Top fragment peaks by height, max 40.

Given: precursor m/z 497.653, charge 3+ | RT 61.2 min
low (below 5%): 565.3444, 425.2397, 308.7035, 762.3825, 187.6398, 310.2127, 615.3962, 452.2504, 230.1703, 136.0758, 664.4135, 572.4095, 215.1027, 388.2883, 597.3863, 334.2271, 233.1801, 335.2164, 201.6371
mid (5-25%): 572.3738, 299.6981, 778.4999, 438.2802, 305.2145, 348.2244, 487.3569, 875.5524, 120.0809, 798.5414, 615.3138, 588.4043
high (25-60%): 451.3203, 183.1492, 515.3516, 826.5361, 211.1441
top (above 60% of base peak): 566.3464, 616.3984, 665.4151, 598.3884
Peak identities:
* 451.3203 = y1 +K[TMTpro]
* 566.3464 = y2 +D
* 665.4151 = y3 +V
* 778.4999 = y4 +L
* 875.5524 = y5 +P
* 438.2802 = y5^2
* 515.3516 = b2 +[TMTpro]-PI
* 616.3984 = b3 +T
* 826.5361 = b5 +PL
* 598.3884 = b3-18
* 487.3569 = a2
* 588.4043 = a3
* 798.5414 = a5
* 183.1492 = internal PL-28
* 211.1441 = internal PL
* 215.1027 = internal VD
* 310.2127 = internal PLV
* 425.2397 = internal PLVD
* 305.2145 = cleaved tag
Best match: [TMTpro]-PITPLVDK[TMTpro]
Certainty: 99%
Modifications: a TMTpro tag on the N-terminus and a TMTpro tag on K8
Molecular formula: C57[13C]14H121N11[15N]4O18
Bond coverage: 6 of 7
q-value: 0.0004
Source protein: Damage-control phosphatase ARMT1 (Armt1, A6H630)
Protein positions: 74-81

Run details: This one is from Mus musculus. Conditions of this sample: extract: streptavidin-enriched biotinylated proteins; fraction: fraction 8. Proteins were subjected to digestion with trypsin. Fragment ions were generated by HCD.